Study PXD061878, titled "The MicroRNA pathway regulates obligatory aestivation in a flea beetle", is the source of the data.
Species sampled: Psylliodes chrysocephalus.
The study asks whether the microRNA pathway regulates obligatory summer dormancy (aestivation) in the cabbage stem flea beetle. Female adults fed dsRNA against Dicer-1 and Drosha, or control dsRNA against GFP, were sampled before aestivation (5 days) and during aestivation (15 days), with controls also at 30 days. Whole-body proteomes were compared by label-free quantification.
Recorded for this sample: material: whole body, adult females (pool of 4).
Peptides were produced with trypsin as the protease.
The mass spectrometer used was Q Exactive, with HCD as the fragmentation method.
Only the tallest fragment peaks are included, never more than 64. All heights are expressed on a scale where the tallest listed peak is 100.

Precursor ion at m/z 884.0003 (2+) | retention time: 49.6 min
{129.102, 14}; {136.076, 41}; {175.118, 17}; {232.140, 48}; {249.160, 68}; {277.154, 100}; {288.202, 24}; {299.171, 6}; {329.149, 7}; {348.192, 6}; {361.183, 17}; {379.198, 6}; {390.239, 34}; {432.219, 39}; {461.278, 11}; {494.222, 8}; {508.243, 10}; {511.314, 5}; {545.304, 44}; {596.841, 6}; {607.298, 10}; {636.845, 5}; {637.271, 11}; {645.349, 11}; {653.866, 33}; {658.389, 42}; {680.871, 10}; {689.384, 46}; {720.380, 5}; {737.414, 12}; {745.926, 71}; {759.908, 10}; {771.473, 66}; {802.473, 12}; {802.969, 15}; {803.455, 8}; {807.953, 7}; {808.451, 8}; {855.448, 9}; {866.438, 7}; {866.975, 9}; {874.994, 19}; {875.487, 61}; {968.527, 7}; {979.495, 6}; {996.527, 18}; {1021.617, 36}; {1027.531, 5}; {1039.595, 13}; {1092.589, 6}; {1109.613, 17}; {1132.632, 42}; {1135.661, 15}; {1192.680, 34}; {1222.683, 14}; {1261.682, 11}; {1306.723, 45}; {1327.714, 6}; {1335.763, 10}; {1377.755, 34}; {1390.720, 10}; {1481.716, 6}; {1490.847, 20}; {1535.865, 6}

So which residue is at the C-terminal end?
It is arginine (R).

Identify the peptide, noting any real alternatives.
YLLANGNHIIILAEGR
Match confidence: secure
Competing matches: -

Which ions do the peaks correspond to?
[(277.154, "b2"), (745.926, "y14^2+"), (249.160, "a2"), (771.473, "y7"), (875.487, "precursor-17^2+"), (232.140, "y2"), (689.384, "y13^2+"), (1306.723, "y12"), (545.304, "y5"), (658.389, "y6"), (136.076, "immonium Y"), (432.219, "y4"), (1021.617, "y9"), (1377.755, "y13"), (1192.680, "y11"), (390.239, "b3"), (653.866, "y12^2+"), (1490.847, "y14"), (874.994, "precursor-18^2+"), (996.527, "b9"), (361.183, "y3"), (1109.613, "b10"), (175.118, "y1"), (802.969, "y15^2+ isotope"), (1135.661, "y10"), (1222.683, "b11"), (737.414, "y14-17^2+"), (802.473, "y15^2+"), (645.349, "y12-17^2+"), (461.278, "b4"), (680.871, "y13-17^2+"), (968.527, "a9"), (1535.865, "b14"), (979.495, "b9-17"), (596.841, "y11^2+"), (299.171, "LAN internal"), (1092.589, "b10-17"), (511.314, "y9^2+")]

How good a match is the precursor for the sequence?
Taking 883.9992 as the calculated m/z, the error equals +1.2 ppm.